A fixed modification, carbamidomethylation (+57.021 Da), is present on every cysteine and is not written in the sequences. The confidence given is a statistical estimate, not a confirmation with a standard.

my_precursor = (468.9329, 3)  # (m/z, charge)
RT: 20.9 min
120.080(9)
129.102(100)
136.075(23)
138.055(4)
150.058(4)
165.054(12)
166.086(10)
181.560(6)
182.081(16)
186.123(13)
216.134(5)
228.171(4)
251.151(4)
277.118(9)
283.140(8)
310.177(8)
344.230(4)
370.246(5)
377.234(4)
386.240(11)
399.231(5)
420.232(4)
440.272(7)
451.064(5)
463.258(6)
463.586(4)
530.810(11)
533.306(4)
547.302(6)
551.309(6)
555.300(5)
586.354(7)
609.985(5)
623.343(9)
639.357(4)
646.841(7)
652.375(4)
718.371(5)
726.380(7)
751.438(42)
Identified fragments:
m/z 182.081: y_1
m/z 310.177: y_2
m/z 530.810: y_10^2+
m/z 216.134: b_2
m/z 726.380: b_7
m/z 463.258: b_9^2+
m/z 136.075: immonium Y
Call: KSEPGQVKAAVKY (high)
Modifications: none
Calculated mass: 1403.7773 Da
Intensity explained: 18%
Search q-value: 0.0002
Protein match: Aldo-keto reductase family 1 member A1 (AKR1A1, P14550)
Precursor neutral mass: 1403.777 Da
Stretches of unproven order: K1-S2, P4-V7, K8-A9, A10-V11

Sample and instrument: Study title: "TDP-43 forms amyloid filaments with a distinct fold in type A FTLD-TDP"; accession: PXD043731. The analysed material came from Homo sapiens. The study determines cryo-EM structures of assembled TDP-43 filaments from prefrontal cortex of individuals with type A FTLD-TDP. Mass spectrometry of the sarkosyl-insoluble, pronase-treated filament fraction was used to identify post-translational modifications of assembled TDP-43. The two runs are STAGE-tip fractions of chymotryptic digests; there is no control group. The digesting enzyme was chymotrypsin. Fragmentation: HCD; instrument: Orbitrap Eclipse.